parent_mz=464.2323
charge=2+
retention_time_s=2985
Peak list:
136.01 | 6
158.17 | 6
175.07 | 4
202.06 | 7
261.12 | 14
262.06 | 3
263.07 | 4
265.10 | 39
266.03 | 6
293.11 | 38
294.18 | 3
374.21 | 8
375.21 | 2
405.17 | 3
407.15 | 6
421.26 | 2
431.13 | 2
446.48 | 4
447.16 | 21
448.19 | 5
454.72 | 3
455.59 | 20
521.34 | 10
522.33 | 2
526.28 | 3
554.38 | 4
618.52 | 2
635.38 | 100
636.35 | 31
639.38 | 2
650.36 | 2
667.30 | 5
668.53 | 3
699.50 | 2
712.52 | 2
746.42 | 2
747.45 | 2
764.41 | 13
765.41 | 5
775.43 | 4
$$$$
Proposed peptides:
- YENFIGGK (99%)
Mods: none
Formula: C43H62N10O13
Explained intensity: 70%
Bonds covered: 5 of 7
Protein's organism: Thermaerobacillus caldiproteolyticus
Measured neutral mass: 926.450 Da
Fragment annotation:
mz,ion
261.12,y3+
265.10,a2+
293.11,b2+
374.21,y4+
375.21,y4+ M+1
407.15,b3+
521.34,y5+
522.33,y5+ M+1
526.28,a4+
635.38,y6+
636.35,y6+ M+1
650.36,b5-NH3+
667.30,b5+
746.42,y7-H2O+
764.41,y7+
765.41,y7+ M+1

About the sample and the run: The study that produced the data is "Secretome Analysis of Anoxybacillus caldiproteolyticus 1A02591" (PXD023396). The analysed material came from Thermaerobacillus caldiproteolyticus. The sample: strain: 1A02591; material: culture supernatant (secretome); medium: casein medium (0.3% casein, 0.2% yeast extract, artificial seawater, pH 7.5); time: 12 h growth at 55°C; extract: TCA/acetone precipitated proteins, trypsin digest; genome: JAEILW000000000. The digest was prepared with trypsin. MS2 spectra: CID, acquired on LTQ Orbitrap Elite. Fragment tolerance: 0.5 m/z.